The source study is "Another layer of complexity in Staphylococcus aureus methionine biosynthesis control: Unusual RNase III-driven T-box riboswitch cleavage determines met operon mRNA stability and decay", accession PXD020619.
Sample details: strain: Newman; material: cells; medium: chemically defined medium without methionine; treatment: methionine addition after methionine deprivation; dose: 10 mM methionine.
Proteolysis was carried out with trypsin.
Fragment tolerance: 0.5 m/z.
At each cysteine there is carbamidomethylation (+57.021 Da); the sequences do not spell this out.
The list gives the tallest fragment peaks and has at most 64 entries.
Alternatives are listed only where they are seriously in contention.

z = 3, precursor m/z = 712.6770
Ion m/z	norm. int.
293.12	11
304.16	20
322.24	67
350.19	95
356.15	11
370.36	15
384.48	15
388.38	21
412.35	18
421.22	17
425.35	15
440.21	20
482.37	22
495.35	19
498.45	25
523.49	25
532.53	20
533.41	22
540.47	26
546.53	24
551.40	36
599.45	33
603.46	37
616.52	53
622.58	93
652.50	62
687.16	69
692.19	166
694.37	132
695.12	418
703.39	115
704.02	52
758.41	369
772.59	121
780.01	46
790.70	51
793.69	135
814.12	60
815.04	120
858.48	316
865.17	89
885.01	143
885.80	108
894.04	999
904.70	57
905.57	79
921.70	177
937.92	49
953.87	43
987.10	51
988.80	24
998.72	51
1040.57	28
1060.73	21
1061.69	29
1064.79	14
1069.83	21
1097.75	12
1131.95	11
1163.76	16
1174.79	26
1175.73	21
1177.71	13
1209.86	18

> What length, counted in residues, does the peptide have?
Residue count: 19.

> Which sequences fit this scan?
YWASLGDVFVNDAFGTAHR[Label:13C(6)15N(4)]
Certainty: 99%

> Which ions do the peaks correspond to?
551.40 [y5] | 622.58 [y11(2+)] | 758.41 [y14(2+)] | 815.04 [y15(2+)] | 858.48 [y16(2+)] | 894.04 [y17(2+)] | 987.10 [y18(2+)] | 350.19 [b2] | 793.69 [b14(2+)] | 533.41 [y5-H2O] | 885.01 [y17-H2O(2+)] | 603.46 [b5-H2O]